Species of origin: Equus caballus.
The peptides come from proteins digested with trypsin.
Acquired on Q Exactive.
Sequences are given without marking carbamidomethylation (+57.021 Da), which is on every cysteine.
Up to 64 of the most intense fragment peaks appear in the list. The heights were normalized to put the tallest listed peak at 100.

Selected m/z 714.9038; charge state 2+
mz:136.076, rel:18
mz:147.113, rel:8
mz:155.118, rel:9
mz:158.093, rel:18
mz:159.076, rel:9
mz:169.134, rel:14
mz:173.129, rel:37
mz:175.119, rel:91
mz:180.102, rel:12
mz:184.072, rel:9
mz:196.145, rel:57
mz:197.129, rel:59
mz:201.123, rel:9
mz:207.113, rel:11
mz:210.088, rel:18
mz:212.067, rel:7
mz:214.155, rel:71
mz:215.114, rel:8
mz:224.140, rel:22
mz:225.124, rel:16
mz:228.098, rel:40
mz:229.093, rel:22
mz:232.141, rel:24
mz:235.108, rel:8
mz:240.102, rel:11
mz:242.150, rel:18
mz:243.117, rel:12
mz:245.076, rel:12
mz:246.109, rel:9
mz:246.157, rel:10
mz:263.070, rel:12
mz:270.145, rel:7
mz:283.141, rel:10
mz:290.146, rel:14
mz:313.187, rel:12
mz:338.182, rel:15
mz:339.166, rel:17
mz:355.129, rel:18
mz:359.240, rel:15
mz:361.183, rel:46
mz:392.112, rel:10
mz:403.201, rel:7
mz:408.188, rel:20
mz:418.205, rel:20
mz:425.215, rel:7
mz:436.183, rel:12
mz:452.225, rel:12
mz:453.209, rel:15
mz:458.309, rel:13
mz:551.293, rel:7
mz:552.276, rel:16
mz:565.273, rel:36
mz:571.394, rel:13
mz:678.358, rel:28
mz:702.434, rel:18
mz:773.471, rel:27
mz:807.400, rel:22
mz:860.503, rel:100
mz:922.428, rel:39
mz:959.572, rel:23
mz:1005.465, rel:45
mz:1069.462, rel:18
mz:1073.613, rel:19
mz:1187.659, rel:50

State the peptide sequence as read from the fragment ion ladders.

Precursor neutral mass is 1427.793 Da (m/z 714.9038, charge state 2+).

y series, reading in from the C-terminus, initial value water plus a proton (19.018):
y1 175.119: +156.101 = R
y2 246.157: +71.038 = A
y3 359.240: +113.083 = L/I
y4 458.309: +99.069 = V
y5 571.394: +113.085 = L/I
y6 702.434: +131.040 = M
y7 773.471: +71.037 = A
y8 860.503: +87.032 = S
y9 959.572: +99.069 = V
y10 1073.613: +114.041 = N
y11 1187.659: +114.046 = N
Gap between the last y ion and the whole peptide (MH+): 241.14 = a gap that may be L/I + Q (this step gives no order)

Together the steps give [241.14]NNVSAMLVLAR, with each open stretch written as its mass. L stands for leucine or isoleucine, which have the same mass.

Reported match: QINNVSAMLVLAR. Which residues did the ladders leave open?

QI weighs 241.143, for the gap of 241.14.
Peptide mass: 1427.792 Da (calculated).

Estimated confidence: confident, 99%
Peak annotations: y1-NH3+ at 158.09 | int. SA at 159.08 | y1+ at 175.12 | a2+ at 214.16 | b2-H2O+ at 224.14 | b2-NH3+ at 225.12 | int. NN at 229.09 | b2+ at 242.15 | y2+ at 246.16 | b3-H2O+ at 338.18 | b3-NH3+ at 339.17 | y3+ at 359.24 | int. SAML at 403.20 | b4-H2O+ at 452.23 | b4-NH3+ at 453.21 | y4+ at 458.31 | b5-H2O+ at 551.29 | b5-NH3+ at 552.28 | y5+ at 571.39 | y6+ at 702.43 | y7+ at 773.47 | y8+ at 860.50 | y9+ at 959.57 | y10+ at 1073.61 | y11+ at 1187.66